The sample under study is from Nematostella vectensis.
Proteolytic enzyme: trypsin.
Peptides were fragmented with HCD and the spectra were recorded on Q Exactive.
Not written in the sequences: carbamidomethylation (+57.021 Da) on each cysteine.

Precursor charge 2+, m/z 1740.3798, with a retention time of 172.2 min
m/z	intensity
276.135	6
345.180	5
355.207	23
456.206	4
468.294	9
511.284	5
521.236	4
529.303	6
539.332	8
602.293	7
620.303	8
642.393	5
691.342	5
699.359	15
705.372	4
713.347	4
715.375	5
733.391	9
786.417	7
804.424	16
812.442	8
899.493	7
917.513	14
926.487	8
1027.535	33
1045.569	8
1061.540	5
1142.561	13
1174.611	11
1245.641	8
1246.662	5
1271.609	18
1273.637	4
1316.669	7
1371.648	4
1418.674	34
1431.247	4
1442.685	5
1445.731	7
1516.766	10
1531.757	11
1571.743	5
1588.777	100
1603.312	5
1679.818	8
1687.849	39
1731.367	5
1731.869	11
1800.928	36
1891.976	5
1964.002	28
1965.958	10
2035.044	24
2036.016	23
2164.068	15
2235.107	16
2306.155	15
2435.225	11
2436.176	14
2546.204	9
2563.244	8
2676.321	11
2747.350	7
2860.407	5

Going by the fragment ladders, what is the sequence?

Precursor record: m/z 1740.3798 | charge 2+ | neutral mass 3478.745 Da.

Starting from water plus a proton (19.018), the y series reads from the C-terminus:
y(n) 355.207: +336.189 = a stretch that the mass alone does not identify
y(n) 468.294: +113.087 = L/I
y(n) 539.332: +71.038 = A
y(n) 699.359: +160.027 = C(+57.02)
y(n) 812.442: +113.083 = L/I
y(n) 926.487: +114.045 = N
y(n) 1027.535: +101.048 = T
y(n) 1142.561: +115.026 = D
y(n) 1271.609: +129.048 = E
y(n) 1418.674: +147.065 = F
y(n) 1531.757: +113.083 = L/I
y(n) 1588.777: +57.020 = G
y(n) 1687.849: +99.072 = V
y(n) 1800.928: +113.079 = L/I
y(n) 1964.002: +163.074 = Y
y(n) 2035.044: +71.042 = A
y(n) 2164.068: +129.024 = E
y(n) 2235.107: +71.039 = A
y(n) 2306.155: +71.048 = A
y(n) 2563.244: +257.089 = a gap that could be C(+57.02) + P, or E + Q
y(n) 2676.321: +113.077 = L/I
y(n) 2747.350: +71.029 = A
From the last y ion to the intact peptide (MH+): 732.40 = a stretch that the mass alone does not identify

b-ion ladder, read starting at the N-terminus, from a single proton (1.007):
b2 276.135: +275.128 = a gap that could be F + Q, or K + M(+15.99)
b(n) 521.236: +245.101 = a gap that could be M + N
b(n) 620.303: +99.067 = V
b(n) 733.391: +113.088 = L/I
b(n) 804.424: +71.033 = A
b(n) 917.513: +113.089 = L/I
b(n) 1045.569: +128.056 = Q
b(n) 1174.611: +129.042 = E
b(n) 1245.641: +71.030 = A
b(n) 1316.669: +71.028 = A
b(n) 1445.731: +129.062 = E
b(n) 1516.766: +71.035 = A
b(n) 1679.818: +163.052 = Y
b(n) 1891.976: +212.158 = a gap that could be L/I + V

Together the steps give [275.128][245.101]VLALQEAAEAYLVGLFEDTNLCAL[336.189], with each open stretch written as its mass. Leu and Ile weigh the same, so both are written L.

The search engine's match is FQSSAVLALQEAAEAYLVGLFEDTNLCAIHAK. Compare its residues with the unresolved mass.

FQ accounts for the 275.128 gap (calc. 275.127).
SSA accounts for the 245.101 gap (calc. 245.101).
HAK accounts for the 336.189 gap (calc. 336.191).
Its calculated mass is 3478.744 Da, and the precursor gives 3478.745.

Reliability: 99%
Fragment annotation: b2 276.135; y3 355.207; y4 468.294; b5 521.236; y5 539.332; b6-H2O 602.293; b6 620.303; y6 699.359; b7-H2O 715.375; b7 733.391; b8-H2O 786.417; b8 804.424; y7 812.442; b9-H2O 899.493; b9 917.513; y8 926.487; y9 1027.535; b10 1045.569; y10 1142.561; b11 1174.611; b12 1245.641; y11 1271.609; b13 1316.669; y12 1418.674; b14 1445.731; b15 1516.766; y13 1531.757; y14-NH3 1571.743; y14 1588.777; b16 1679.818; y15 1687.849; p-H2O++ 1731.367; p-NH3++ 1731.869; y16 1800.928; b18 1891.976; y17 1964.002; y18 2035.044; y19 2164.068; y20 2235.107; y21 2306.155; b23-NH3 2436.176; y23-NH3 2546.204; y23 2563.244; y24 2676.321; y25 2747.350